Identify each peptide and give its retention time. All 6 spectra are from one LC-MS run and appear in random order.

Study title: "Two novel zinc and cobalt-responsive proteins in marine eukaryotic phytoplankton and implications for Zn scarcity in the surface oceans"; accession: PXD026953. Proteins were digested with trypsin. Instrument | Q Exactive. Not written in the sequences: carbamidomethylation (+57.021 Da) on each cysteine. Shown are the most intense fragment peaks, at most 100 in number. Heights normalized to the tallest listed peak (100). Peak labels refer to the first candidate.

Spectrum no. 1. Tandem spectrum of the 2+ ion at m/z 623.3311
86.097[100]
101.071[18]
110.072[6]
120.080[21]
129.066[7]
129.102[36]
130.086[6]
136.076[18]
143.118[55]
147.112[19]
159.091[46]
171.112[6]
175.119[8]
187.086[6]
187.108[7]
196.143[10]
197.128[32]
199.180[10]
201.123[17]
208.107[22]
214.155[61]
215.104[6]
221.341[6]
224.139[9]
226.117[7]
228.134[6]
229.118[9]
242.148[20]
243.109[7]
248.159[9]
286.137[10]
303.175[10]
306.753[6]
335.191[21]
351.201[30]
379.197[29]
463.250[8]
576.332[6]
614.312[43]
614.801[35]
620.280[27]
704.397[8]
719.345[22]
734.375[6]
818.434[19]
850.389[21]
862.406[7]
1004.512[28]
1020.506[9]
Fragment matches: 86.097 imm(L/I), 101.071 a1, 129.102 y1-H2O, 130.086 y1-NH3, 147.112 y1, 159.091 imm(W), 214.155 a2, 224.139 b2-H2O, 242.148 b2, 243.109 internal NQ, 248.159 y2, 335.191 y3, 463.250 y4, 576.332 y5, 704.397 y6, 818.434 y7, 1004.512 y8
Possible identities:
1. QIWNQIQSTK (99%)
Elution time: 94.2 minutes

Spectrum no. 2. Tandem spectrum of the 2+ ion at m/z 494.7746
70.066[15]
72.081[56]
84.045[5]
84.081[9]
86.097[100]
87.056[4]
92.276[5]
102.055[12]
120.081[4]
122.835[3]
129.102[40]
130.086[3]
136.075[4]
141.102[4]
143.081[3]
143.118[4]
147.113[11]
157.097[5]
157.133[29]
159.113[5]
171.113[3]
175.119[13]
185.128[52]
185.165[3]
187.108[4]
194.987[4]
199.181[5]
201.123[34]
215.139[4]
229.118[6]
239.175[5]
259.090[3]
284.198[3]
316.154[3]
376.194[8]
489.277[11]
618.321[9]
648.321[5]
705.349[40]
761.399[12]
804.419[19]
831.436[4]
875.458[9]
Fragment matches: 72.081 imm(V), 84.045 imm(E-H2O), 86.097 imm(L/I), 102.055 imm(E), 143.118 internal AV-CO, 157.133 a2, 159.113 internal VS-CO, 171.113 internal AV, 175.119 y1, 185.128 b2, 187.108 internal VS, 201.123 internal LS, 284.198 b3, 376.194 y4, 489.277 y5, 618.321 y6, 705.349 y7, 804.419 y8, 875.458 y9
Possible identities:
1. LAVSELSGGR (99%)
Elution time: 75.9 minutes

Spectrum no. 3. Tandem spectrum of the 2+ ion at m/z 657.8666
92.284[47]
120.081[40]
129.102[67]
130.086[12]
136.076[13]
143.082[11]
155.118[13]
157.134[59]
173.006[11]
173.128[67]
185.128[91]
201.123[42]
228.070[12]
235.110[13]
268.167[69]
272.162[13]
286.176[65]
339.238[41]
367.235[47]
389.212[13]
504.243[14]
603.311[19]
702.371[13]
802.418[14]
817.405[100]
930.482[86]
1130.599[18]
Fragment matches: 129.102 y1-H2O, 130.086 y1-NH3, 157.134 a2, 173.128 internal TV-CO, 185.128 b2, 201.123 internal TV, 268.167 b3-H2O, 272.162 internal ATV, 286.176 b3, 367.235 b4-H2O, 389.212 y3, 504.243 y4, 603.311 y5, 702.371 y6, 817.405 y7, 930.482 y8, 1130.599 y10
Possible identities:
1. LATVIDVVDQNK (99%)
Elution time: 117.8 minutes

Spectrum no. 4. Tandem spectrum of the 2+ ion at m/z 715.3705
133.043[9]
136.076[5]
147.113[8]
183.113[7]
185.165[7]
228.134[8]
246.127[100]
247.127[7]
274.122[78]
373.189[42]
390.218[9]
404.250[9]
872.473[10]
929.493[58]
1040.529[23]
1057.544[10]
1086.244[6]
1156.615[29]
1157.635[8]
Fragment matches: 133.043 a1, 147.113 y1, 228.134 internal VQ, 246.127 a2, 274.122 b2, 373.189 b3, 404.250 y4, 872.473 y8, 929.493 y9, 1040.529 y10-NH3, 1057.544 y10, 1156.615 y11
Possible identities:
1. CLVQGPEEITGVK (99%)
Elution time: 104.7 minutes

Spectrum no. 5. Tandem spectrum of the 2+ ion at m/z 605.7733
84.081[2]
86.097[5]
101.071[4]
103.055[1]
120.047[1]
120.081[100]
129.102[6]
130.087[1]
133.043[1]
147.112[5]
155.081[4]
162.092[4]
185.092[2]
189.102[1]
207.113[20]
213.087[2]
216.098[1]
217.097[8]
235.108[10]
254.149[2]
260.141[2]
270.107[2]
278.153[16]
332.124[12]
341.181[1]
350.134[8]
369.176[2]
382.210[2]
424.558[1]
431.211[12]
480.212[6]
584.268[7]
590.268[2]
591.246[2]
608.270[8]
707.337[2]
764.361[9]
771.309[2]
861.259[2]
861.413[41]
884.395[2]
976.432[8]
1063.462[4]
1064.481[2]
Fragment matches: 84.081 imm(K-NH3), 101.071 imm(Q), 120.081 imm(F), 129.102 y1-H2O, 130.087 y1-NH3, 147.112 y1, 155.081 internal PG, 185.092 internal DP-CO, 207.113 a2, 213.087 internal DP, 216.098 internal QS, 217.097 b2-H2O, 235.108 b2, 254.149 internal PGV, 260.141 y2-H2O, 270.107 internal DPG, 278.153 y2, 332.124 b3-H2O, 350.134 b3, 369.176 internal DPGV, 382.210 internal PGVQ, 431.211 y8^2, 480.212 y4, 584.268 internal PGVQSD, 591.246 y5-NH3, 608.270 y5, 707.337 y6, 764.361 y7, 861.413 y8, 976.432 y9, 1063.462 y10
Possible identities:
1. FSDPGVQSDMK (99%)
Elution time: 68.0 minutes

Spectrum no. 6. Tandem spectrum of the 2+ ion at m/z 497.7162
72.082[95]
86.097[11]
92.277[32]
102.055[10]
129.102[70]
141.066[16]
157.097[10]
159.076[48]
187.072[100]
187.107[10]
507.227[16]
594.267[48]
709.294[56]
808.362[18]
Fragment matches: 72.082 imm(V), 102.055 imm(E), 159.076 a2, 187.072 b2, 594.267 y5, 709.294 y6, 808.362 y7
Possible identities:
1. GEVDSACTR (99%)
Elution time: 18.7 minutes